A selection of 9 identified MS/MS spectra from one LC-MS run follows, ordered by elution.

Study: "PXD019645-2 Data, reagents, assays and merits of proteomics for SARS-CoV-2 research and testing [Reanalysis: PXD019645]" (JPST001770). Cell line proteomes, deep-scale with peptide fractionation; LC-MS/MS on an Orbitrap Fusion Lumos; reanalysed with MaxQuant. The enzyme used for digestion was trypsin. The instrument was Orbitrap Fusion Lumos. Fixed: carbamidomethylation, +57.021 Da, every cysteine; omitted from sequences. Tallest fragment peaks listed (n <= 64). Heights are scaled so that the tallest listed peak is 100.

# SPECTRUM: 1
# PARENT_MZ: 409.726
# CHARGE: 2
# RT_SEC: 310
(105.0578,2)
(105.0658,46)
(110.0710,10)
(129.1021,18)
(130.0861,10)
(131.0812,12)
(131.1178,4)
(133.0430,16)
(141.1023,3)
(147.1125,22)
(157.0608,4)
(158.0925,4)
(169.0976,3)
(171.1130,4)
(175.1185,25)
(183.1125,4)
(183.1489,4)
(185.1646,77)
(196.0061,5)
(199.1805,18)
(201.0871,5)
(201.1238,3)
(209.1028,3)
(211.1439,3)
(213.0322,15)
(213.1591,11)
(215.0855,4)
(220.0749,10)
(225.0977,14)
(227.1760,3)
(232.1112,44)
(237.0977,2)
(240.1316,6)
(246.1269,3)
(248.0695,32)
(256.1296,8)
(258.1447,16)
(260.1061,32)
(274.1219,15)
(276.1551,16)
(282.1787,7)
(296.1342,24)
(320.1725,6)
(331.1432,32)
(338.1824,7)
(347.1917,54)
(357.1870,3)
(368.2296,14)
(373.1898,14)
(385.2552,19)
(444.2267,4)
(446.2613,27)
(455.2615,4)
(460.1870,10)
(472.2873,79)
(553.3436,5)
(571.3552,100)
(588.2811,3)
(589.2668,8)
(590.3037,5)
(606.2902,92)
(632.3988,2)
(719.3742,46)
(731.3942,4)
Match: VLCVAEK
Est. probability: 99%
Alternative assignments: n/a
PTMs: only the fixed ones | Matched intensity: 43% | Backbone bonds with an ion: 6 of 6
Matched peaks: 129.10: y1-H2O, 130.09: y1-NH3, 133.04: imm. C(cam), 147.11: y1, 185.16: a2, 213.16: b2, 258.14: y2-H2O, 276.16: y2, 331.14: CVA internal, 347.19: y3, 373.19: b3, 444.23: LCVA internal, 446.26: y4, 460.19: CVAE internal, 588.28: y5-H2O, 589.27: y5-NH3, 606.29: y5, 719.37: y6

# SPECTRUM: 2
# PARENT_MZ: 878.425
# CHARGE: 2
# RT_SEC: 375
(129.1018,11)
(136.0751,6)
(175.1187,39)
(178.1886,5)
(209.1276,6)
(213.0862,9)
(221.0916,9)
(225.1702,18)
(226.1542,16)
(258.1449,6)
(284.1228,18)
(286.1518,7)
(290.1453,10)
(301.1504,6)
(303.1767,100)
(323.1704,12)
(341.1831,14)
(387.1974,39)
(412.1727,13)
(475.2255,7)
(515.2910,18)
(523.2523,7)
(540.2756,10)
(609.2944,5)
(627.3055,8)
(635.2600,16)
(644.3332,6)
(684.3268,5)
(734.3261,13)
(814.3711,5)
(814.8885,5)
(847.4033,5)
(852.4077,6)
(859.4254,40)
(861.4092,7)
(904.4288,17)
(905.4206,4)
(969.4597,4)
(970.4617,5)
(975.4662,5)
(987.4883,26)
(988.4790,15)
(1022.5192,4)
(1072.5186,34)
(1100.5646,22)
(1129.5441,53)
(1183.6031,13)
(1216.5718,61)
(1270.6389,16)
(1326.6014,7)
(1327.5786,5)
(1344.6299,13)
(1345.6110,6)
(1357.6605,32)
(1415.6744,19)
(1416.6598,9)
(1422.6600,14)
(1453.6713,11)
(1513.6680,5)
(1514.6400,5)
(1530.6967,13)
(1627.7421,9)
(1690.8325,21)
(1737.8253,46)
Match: KPDAQSGPAGLVCGDQR
Est. probability: 99%
Alternative assignments: n/a
PTMs: only the fixed ones | Matched intensity: 56% | Backbone bonds with an ion: 15 of 16
Matched peaks: 175.12: y1, 209.13: b2-NH3, 213.09: PD internal, 226.15: b2, 284.12: PDA internal, 286.15: y2-NH3, 303.18: y2, 323.17: b3-H2O, 341.18: b3, 475.23: y4, 523.25: b5-NH3, 540.28: b5, 609.29: b6-H2O, 627.31: b6, 635.26: y5, 684.33: b7, 734.33: y6, 814.37: y16++, 847.40: y7, 852.41: b9, 904.43: y8, 975.47: y9, 1022.52: b11, 1072.52: y10, 1129.54: y11, 1216.57: y12, 1326.60: y13-H2O, 1344.63: y13, 1415.67: y14, 1453.67: b15, 1513.67: y15-NH3, 1530.70: y15, 1627.74: y16

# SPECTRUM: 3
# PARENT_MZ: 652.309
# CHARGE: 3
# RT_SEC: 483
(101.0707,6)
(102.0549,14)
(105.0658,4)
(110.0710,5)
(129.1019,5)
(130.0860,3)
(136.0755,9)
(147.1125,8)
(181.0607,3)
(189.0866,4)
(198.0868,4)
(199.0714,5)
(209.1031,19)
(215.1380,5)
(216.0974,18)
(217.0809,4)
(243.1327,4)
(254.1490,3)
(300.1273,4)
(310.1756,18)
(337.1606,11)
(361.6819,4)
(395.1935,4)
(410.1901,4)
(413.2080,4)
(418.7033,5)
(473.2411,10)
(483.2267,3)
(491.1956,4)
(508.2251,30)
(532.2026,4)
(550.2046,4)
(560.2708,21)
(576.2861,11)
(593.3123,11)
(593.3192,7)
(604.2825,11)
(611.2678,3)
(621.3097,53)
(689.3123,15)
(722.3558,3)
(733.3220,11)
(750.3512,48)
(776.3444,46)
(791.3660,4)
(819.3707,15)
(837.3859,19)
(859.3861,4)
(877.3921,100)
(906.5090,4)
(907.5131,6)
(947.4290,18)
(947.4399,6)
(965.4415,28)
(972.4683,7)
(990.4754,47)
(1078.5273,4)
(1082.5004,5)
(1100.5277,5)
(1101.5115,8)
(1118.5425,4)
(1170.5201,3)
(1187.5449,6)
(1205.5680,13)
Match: AHQGNLESQLTSESYYK
Est. probability: 99%
Alternative assignments: n/a
PTMs: none | Matched intensity: 88% | Backbone bonds with an ion: 14 of 16
Matched peaks: 101.07: imm. Q, 102.05: imm. E, 110.07: imm. H, 129.10: y1-H2O, 130.09: y1-NH3, 136.08: imm. Y, 147.11: y1, 189.09: TS internal, 198.09: SQ-H2O internal, 199.07: ES-H2O internal, 209.10: b2, 215.14: LT internal, 216.10: SQ internal, 217.08: ES internal, 243.13: LE internal, 300.13: QGN internal, 310.18: y2, 337.16: b3, 410.19: b8-H2O++, 473.24: y3, 483.23: b9++, 491.20: b5-NH3, 508.23: b5, 560.27: y4, 593.31: a6, 604.28: b6-NH3, 621.31: b6, 689.31: y5, 722.36: a7, 733.32: b7-NH3, 750.35: b7, 776.34: y6, 819.37: b8-H2O, 837.39: b8, 859.39: y7-H2O, 877.39: y7, 947.43: b9-H2O, 965.44: b9, 972.47: y8-H2O, 990.48: y8, 1078.53: b10, 1100.53: y9-H2O, 1101.51: y9-NH3, 1118.54: y9, 1205.57: y10

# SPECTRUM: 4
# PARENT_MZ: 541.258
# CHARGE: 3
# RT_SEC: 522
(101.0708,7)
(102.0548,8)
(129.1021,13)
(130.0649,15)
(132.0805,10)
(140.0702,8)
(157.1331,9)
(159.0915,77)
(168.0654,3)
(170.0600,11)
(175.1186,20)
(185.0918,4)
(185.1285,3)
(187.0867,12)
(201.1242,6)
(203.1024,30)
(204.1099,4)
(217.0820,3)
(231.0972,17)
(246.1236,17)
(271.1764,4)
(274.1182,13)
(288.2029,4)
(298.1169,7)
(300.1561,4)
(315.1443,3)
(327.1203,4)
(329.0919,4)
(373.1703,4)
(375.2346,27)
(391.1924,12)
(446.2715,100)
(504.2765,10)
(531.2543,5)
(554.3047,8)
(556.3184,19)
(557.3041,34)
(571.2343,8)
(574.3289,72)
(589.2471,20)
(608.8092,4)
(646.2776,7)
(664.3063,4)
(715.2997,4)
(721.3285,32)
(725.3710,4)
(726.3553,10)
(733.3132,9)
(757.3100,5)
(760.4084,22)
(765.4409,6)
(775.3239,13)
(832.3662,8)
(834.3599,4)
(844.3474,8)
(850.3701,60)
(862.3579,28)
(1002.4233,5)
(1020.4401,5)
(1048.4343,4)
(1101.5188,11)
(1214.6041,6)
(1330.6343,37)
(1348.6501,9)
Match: SWKEDSEWQASLR
Est. probability: 99%
Alternative assignments: n/a
PTMs: none | Matched intensity: 59% | Backbone bonds with an ion: 10 of 12
Matched peaks: 101.07: imm. Q, 102.05: imm. E, 159.09: imm. W, 175.12: y1, 201.12: SL internal, 217.08: SE internal, 246.12: a2, 271.18: y2-NH3, 274.12: b2, 288.20: y2, 315.14: WQ internal, 373.17: KED internal, 375.23: y3, 446.27: y4, 531.25: b4, 556.32: y5-H2O, 557.30: y5-NH3, 574.33: y5, 646.28: b5, 715.30: b6-H2O, 733.31: b6, 760.41: y6, 834.36: a7, 844.35: b7-H2O, 862.36: b7, 1020.44: a8, 1048.43: b8, 1330.63: y11-H2O, 1348.65: y11

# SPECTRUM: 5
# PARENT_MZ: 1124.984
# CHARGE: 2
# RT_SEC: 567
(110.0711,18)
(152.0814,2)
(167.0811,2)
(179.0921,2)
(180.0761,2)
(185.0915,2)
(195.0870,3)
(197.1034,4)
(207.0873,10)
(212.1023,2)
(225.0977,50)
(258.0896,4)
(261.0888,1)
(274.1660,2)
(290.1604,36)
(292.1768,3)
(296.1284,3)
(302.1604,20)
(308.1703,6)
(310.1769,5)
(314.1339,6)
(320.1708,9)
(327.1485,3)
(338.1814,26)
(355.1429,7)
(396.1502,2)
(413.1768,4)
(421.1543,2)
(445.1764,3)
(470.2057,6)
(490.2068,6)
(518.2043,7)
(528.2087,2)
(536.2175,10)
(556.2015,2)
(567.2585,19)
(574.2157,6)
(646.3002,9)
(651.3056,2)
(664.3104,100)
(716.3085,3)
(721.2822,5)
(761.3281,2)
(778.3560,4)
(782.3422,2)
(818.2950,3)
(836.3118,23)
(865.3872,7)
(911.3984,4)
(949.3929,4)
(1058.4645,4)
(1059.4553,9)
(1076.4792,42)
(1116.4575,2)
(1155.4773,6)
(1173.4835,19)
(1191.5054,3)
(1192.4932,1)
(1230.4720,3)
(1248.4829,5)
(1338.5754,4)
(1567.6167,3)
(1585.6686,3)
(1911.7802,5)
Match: HSIPSEMEFDPNSNPPCYK
Est. probability: 99%
Alternative assignments: n/a
PTMs: only the fixed ones | Matched intensity: 73% | Backbone bonds with an ion: 13 of 18
Matched peaks: 110.07: imm. H, 167.08: PS-H2O internal, 185.09: PS internal, 197.10: a2, 207.09: b2-H2O, 212.10: PN internal, 225.10: b2, 258.09: PC internal, 261.09: EM internal, 310.18: y2, 314.13: PSE internal, 320.17: b3-H2O, 338.18: b3, 355.14: PPC internal, 413.18: PNSN internal, 421.15: PCY internal, 445.18: PSEM internal, 470.21: y3, 518.20: PPCY internal, 567.26: y4, 574.22: PSEME internal, 651.31: b6, 664.31: y5, 721.28: PSEMEF internal, 761.33: y6-NH3, 778.36: y6, 782.34: b7, 865.39: y7, 911.40: b8, 1058.46: b9, 1059.46: y9-NH3, 1076.48: y9, 1116.46: parent-NH3++, 1155.48: b10-H2O, 1173.48: b10, 1191.51: y10, 1338.58: y11, 1585.67: b14, 1911.78: y16

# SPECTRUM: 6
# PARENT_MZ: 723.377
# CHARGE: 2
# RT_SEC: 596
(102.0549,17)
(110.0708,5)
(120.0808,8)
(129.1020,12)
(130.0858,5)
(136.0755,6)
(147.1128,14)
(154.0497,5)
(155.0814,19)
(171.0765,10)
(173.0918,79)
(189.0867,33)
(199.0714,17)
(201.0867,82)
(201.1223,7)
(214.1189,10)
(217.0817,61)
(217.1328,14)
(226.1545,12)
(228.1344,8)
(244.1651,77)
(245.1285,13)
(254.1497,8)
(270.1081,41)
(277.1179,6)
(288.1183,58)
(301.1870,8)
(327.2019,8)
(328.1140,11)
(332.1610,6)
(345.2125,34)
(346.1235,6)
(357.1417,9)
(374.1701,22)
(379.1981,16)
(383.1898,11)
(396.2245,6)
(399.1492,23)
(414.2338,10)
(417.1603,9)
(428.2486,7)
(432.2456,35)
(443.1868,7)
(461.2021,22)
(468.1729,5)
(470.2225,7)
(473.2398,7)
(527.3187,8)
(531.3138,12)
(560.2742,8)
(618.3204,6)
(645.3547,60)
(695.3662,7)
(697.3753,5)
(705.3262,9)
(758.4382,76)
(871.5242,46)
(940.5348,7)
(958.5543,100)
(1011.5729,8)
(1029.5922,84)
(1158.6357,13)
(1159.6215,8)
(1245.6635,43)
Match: AESEASLLNVSTPK
Est. probability: 99%
Alternative assignments: n/a
PTMs: none | Matched intensity: 81% | Backbone bonds with an ion: 12 of 13
Matched peaks: 102.05: imm. E, 129.10: y1-H2O, 130.09: y1-NH3, 147.11: y1, 171.08: ST-H2O internal, 173.09: a2, 189.09: ST internal, 199.07: ES-H2O internal, 201.09: b2, 201.12: SL internal, 214.12: NV internal, 217.08: ES internal, 226.15: y2-H2O, 228.13: LN internal, 244.17: y2, 270.11: b3-H2O, 288.12: b3, 327.20: y3-H2O, 328.11: ESE-H2O internal, 345.21: y3, 346.12: ESE internal, 399.15: b4-H2O, 414.23: y4-H2O, 417.16: b4, 428.25: SLLN internal, 432.25: y4, 531.31: y5, 645.35: y6, 758.44: y7, 871.52: y8, 958.55: y9, 1011.57: y10-H2O, 1029.59: y10, 1158.64: y11, 1245.66: y12

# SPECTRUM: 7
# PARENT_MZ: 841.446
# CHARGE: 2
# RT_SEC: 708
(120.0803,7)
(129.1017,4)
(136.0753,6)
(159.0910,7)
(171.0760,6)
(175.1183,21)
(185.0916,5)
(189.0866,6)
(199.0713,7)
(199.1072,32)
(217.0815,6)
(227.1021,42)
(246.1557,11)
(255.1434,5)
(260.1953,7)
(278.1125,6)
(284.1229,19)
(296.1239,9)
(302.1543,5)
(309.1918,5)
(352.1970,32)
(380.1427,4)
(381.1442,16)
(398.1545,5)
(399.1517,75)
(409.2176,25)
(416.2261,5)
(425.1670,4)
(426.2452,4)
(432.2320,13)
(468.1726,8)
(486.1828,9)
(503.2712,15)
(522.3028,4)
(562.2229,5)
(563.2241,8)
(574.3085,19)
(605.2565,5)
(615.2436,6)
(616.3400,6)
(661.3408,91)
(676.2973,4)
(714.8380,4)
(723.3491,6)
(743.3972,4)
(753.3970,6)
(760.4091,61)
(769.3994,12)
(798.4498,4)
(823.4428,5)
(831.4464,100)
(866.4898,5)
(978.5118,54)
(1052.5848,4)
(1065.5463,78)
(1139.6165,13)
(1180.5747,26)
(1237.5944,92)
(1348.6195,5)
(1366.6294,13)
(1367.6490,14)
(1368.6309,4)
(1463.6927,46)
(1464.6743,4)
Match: SPSSALSSVLHSIPSGR
Est. probability: 90%
Alternative assignments: n/a
PTMs: none | Matched intensity: 6% | Backbone bonds with an ion: 8 of 16
Matched peaks: 175.12: y1, 185.09: b2, 416.23: y4, 616.34: y6, 753.40: y7, 866.49: y8, 1052.58: y10, 1139.62: y11

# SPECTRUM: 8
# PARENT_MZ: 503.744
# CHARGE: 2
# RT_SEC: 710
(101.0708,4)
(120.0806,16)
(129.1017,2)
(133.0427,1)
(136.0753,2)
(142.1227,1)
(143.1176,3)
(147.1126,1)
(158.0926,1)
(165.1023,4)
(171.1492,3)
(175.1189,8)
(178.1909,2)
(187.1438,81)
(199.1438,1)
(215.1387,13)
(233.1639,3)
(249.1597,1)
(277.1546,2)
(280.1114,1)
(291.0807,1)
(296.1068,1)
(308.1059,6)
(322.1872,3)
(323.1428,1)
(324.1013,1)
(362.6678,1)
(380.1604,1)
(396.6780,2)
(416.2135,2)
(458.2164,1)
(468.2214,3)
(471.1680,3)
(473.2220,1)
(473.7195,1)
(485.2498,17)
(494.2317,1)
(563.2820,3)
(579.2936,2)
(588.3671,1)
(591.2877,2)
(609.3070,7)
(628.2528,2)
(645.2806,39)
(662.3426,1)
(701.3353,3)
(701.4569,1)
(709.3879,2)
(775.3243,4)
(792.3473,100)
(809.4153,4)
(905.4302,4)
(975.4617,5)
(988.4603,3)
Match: TLFCYFR
Est. probability: 99%
Alternative assignments: n/a
PTMs: only the fixed ones | Matched intensity: 81% | Backbone bonds with an ion: 6 of 6
Matched peaks: 120.08: imm. F, 133.04: imm. C(cam), 136.08: imm. Y, 158.09: y1-NH3, 175.12: y1, 187.14: a2, 215.14: b2, 280.11: FC-CO internal, 296.11: CY-CO internal, 308.11: FC internal, 322.19: y2, 323.14: y4++, 324.10: CY internal, 396.68: y5++, 468.22: y3-NH3, 471.17: FCY internal, 485.25: y3, 628.25: y4-NH3, 645.28: y4, 775.32: y5-NH3, 792.35: y5, 905.43: y6

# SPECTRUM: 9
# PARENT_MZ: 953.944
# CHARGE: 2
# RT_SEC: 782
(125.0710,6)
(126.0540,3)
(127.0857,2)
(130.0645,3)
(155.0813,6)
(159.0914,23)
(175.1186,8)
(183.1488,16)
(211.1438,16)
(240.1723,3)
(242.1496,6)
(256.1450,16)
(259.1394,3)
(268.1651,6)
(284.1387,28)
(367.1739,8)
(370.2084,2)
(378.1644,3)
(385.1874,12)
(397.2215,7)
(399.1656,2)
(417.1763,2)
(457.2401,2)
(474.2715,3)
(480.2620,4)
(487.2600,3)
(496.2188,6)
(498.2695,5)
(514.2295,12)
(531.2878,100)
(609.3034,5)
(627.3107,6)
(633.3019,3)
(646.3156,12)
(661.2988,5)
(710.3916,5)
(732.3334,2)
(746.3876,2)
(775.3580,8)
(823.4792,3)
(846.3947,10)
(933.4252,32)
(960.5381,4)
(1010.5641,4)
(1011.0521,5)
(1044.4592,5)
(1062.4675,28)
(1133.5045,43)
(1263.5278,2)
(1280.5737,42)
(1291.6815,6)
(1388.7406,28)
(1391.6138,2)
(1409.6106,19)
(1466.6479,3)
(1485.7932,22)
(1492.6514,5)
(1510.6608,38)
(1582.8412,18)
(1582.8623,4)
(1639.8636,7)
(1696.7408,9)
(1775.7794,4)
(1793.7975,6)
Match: LPWTEFAESAEDGPTTR
Est. probability: 99%
Alternative assignments: n/a
PTMs: none | Matched intensity: 78% | Backbone bonds with an ion: 13 of 16
Matched peaks: 127.09: GP-CO internal, 155.08: GP internal, 159.09: imm. W, 175.12: y1, 183.15: a2, 211.14: b2, 256.15: PW-CO internal, 259.14: y2-NH3, 284.14: PW internal, 367.17: PWT-H2O internal, 378.16: TEF internal, 385.19: PWT internal, 397.22: b3, 399.17: WTE-H2O internal, 417.18: WTE internal, 457.24: y4-NH3, 480.26: b4-H2O, 498.27: b4, 514.23: PWTE internal, 531.29: y5, 609.30: b5-H2O, 627.31: b5, 646.32: y6, 661.30: PWTEF internal, 732.33: PWTEFA internal, 775.36: y7, 846.39: y8, 933.43: y9, 1044.46: y10-H2O, 1062.47: y10, 1133.50: y11, 1280.57: y12, 1391.61: y13-H2O, 1409.61: y13, 1492.65: y14-H2O, 1510.66: y14, 1696.74: y15, 1775.78: y16-H2O, 1793.80: y16